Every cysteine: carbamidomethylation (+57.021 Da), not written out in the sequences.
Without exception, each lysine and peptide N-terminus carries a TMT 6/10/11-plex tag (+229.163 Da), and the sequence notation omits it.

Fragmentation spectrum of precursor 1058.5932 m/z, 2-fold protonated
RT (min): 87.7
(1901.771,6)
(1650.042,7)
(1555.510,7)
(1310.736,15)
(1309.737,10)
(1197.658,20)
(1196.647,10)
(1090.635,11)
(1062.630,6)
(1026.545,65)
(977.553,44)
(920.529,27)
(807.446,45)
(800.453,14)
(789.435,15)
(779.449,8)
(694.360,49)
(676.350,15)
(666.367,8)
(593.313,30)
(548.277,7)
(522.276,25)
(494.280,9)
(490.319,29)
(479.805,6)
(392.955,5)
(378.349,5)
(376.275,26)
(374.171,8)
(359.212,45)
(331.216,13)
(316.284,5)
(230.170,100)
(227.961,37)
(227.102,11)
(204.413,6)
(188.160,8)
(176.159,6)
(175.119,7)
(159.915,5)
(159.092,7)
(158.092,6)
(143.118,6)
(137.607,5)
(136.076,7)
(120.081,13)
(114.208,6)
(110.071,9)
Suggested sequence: EYATIIGIPEFYNK
ID confidence: 0.99
Formula: C95[13C]8H156N18[15N]2O27
Precursor mass error: +2.9 ppm
Matched intensity: 78%
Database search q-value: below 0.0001
Fragment ions:
intact tag 230.170
y6 1026.545
b4 694.360
b1 359.212
b5 807.446
b7 977.553
b3 593.313
y2 490.319
b6 920.529
y1 376.275
b2 522.276
b4-H2O 676.350
y9 isotope 1310.736
b5-H2O 789.435
y4 800.453
imm(F) 120.081
a1 331.216
int PE 227.102
b8 1090.635
y9 1309.737
y8 1196.647
a2 494.280
int PEF 374.171
a4 666.367
a5 779.449
imm(Y) 136.076

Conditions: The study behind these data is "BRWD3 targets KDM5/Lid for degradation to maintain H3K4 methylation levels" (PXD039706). The analysed material came from Drosophila melanogaster. Conditions of this sample: material: embryos; time: 18-24 h after egg laying; extract: anti-HA immunoprecipitation; mixed conditions: BRWD3-HA IP and Oregon-R control IP, 3 replicates each. Enzyme used for proteolysis: trypsin. Fragment spectra were generated by HCD and measured on Orbitrap Fusion.